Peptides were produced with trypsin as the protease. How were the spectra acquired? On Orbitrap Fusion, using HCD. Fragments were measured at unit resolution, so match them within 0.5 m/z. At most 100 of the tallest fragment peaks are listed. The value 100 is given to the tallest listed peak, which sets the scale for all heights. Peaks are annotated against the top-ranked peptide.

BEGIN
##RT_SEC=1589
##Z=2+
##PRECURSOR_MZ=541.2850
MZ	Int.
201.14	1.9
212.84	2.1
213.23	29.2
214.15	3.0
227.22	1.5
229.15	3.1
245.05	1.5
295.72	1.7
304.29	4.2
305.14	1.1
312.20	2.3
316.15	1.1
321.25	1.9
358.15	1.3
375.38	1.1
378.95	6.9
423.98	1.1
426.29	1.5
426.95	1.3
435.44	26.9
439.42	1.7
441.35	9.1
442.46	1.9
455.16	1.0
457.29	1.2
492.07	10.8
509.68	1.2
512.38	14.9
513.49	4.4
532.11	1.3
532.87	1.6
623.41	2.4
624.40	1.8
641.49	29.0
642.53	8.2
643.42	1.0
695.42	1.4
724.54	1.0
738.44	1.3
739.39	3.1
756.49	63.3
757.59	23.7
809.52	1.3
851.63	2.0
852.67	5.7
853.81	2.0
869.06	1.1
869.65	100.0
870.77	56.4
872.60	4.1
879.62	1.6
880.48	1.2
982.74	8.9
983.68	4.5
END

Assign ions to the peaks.
- y2 +ER, 304.29
- y4 +AH, 512.38
- y6 +DE, 756.49
- y6(2+), 378.95
- y7 +I, 869.65
- y7(2+), 435.44
- y8 +I, 982.74
- y8(2+), 492.07
- b2 +VI, 213.23
- y6-17, 739.39
- y3 or b4, 441.35
- b6 or y5, 641.49
- y4 isotope, 513.49
- y6 isotope, 757.59
- y7 isotope, 870.77
- y8 isotope, 983.68

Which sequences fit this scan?
VIIDEAHER, 99%